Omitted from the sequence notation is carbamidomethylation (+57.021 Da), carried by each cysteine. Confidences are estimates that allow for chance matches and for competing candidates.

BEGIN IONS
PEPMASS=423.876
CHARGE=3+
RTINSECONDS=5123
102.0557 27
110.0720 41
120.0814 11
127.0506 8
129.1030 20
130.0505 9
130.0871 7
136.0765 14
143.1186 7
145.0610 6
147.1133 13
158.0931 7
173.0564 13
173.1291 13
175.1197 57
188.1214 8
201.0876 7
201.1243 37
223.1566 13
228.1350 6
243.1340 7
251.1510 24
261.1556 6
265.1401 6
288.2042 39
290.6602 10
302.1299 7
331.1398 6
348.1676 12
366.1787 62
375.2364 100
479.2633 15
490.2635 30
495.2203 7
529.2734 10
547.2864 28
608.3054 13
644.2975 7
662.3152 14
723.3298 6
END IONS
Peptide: DLHIEDGDSIR
Confidence in the match: near certain, 99%
Theoretical neutral mass: 1268.5997 Da
Cleavages seen: 8 of 10
Protein: Persulfide dioxygenase ETHE1, mitochondrial (ETHE1, O95571)
Protein positions: 111-121
Taxon: Homo sapiens
Order not fixed by the main ion series: D1-H3
Peak labels: y1 175.1197, y2 288.2042, y3 375.2364, y3^2+ 188.1214, y4 490.2635, y5 547.2864, y6 662.3152, b3 366.1787, b4 479.2633, b5 608.3054, b6 723.3298, y1-17 158.0931, y5-18 529.2734, y5-18^2+ 265.1401, y6-18 644.2975, b3-18 348.1676, a2 201.1243, int DG-28 145.0610, int DG 173.0564, int LH-28 223.1566, int IE 243.1340, int LH 251.1510, int HIED 495.2203, Imm-E 102.0557, Imm-H 110.0720

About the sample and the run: The analysed material came from Homo sapiens. Conditions of this sample: material: colorectal tissue, microdissected cells (FFPE); clinical group: adenoma. The fragmentation method was HCD.